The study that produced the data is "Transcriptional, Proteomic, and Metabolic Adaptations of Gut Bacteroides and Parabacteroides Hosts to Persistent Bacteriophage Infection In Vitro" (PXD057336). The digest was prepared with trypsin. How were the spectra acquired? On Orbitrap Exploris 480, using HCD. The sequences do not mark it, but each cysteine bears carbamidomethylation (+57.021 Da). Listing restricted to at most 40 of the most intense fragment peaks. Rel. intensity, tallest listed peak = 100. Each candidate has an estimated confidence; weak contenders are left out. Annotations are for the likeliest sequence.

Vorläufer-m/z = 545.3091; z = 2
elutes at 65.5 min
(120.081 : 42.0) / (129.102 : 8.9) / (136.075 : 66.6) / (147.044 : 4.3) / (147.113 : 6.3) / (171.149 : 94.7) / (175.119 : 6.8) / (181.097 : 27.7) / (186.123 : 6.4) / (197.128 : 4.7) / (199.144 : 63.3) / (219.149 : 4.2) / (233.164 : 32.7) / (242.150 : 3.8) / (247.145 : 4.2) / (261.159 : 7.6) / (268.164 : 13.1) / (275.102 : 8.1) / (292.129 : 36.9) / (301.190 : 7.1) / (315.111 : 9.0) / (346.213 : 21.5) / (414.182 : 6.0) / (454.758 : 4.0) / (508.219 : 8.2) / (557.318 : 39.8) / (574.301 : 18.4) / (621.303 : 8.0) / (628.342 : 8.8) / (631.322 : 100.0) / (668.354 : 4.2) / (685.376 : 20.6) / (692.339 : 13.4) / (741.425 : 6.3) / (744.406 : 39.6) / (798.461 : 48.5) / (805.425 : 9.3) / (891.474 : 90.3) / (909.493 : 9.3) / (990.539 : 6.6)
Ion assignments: {"147.11": "y1 +K", "574.30": "y5", "631.32": "y6 +G", "744.41": "y7 +I", "891.47": "y8 +F", "990.54": "y9 +V", "199.14": "b2 +VV", "346.21": "b3 +F", "129.10": "y1-H2O", "171.15": "a2", "219.15": "int. VF-CO", "233.16": "int. FI-CO", "247.15": "int. VF", "261.16": "int. FI", "268.16": "int. IGP", "315.11": "int. GPC", "414.18": "int. GPCV", "120.08": "F immonium"}
Match: VVFIGPCVAK
Confidence: 99%
Other possibilities: none
Modified residues: only the fixed ones
Formula: C51H84N12O12S
Backbone bonds with an ion: 6 of 9
Likely also present: ATILALGEM(ox)R [z=2] - y1 175.12, y4 508.22, y5 621.30, y6 692.34, y7 805.43